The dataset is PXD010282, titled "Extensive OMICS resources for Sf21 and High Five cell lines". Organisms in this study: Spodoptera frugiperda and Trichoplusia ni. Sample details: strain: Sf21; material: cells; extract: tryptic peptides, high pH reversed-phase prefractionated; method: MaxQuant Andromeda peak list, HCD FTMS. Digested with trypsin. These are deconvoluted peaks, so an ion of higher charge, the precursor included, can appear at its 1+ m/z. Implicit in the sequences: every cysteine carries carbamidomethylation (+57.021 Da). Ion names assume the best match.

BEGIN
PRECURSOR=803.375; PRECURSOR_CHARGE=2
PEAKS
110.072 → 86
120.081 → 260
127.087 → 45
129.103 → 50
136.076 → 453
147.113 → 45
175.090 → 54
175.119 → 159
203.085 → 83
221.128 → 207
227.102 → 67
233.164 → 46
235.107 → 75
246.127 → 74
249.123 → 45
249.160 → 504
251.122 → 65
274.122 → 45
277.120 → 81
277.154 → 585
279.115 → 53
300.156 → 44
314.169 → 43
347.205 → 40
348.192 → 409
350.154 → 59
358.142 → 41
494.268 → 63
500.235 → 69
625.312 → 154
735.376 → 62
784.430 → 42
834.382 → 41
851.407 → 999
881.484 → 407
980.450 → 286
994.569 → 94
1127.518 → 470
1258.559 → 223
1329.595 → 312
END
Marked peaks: 175.119 is y1+ +R, 347.205 is y3+ +AT, 494.268 is y4+ +F, 625.312 is y5+ +M, 851.407 is y7+ +PE, 980.450 is y8+ +E, 1127.518 is y9+ +F, 1258.559 is y10+ +M, 1329.595 is y11+ +A, 277.154 is b2+ +LY, 348.192 is b3+ +A, 834.382 is b7-H2O+, 249.160 is a2+, 175.090 is int AM-CO, 203.085 is int AM, 227.102 is int EP, 235.107 is int YA, 249.123 is int FE-CO, 251.122 is int MF-CO, 277.120 is int FE, 279.115 is int MF, 350.154 is int AMF, 358.142 is int PEM, 120.081 is imm. F, 136.076 is imm. Y
Ranking:
#1 LYAMFEPEMFATR (confidence 0.99)
PTMs: none
Bonds covered: 9 of 12
Residues whose order the peaks leave open: L1-Y2, P7-E8, A11-T12